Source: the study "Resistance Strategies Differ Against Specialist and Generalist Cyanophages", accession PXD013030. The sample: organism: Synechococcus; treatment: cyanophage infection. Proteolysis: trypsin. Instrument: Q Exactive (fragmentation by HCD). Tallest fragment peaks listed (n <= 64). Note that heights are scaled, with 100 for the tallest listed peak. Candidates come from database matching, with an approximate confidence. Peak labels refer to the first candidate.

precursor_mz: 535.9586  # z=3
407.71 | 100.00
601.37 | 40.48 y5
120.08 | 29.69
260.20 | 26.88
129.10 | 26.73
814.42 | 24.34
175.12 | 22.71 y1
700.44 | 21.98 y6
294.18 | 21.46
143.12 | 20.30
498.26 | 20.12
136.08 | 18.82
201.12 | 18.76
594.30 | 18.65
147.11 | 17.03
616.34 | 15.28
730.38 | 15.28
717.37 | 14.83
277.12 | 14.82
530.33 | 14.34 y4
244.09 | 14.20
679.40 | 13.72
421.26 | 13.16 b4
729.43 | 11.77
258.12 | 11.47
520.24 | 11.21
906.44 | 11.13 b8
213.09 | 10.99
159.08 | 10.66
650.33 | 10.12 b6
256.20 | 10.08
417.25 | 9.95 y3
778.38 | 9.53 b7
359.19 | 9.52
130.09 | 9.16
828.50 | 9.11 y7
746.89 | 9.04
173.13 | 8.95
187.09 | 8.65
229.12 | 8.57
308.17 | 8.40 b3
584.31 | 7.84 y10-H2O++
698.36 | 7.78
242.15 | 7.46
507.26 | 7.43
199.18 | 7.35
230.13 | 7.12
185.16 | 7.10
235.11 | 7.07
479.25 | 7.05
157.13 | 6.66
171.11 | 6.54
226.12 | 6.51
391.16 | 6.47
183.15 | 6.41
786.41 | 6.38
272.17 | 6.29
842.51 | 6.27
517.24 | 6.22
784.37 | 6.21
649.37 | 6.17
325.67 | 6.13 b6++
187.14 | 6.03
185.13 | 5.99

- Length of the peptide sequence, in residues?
  The peptide has 14 residues.

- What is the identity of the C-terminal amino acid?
  Residue: arginine (R).

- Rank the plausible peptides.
  HGLLNDQQVALIER (prob. 90%)

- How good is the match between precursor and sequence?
  Using the theoretical m/z of 535.9618, one obtains an error of -5.9 ppm.

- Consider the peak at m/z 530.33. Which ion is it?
  Identity of m/z 530.33: y4 - the last 4 residues (LIER), charge 1+.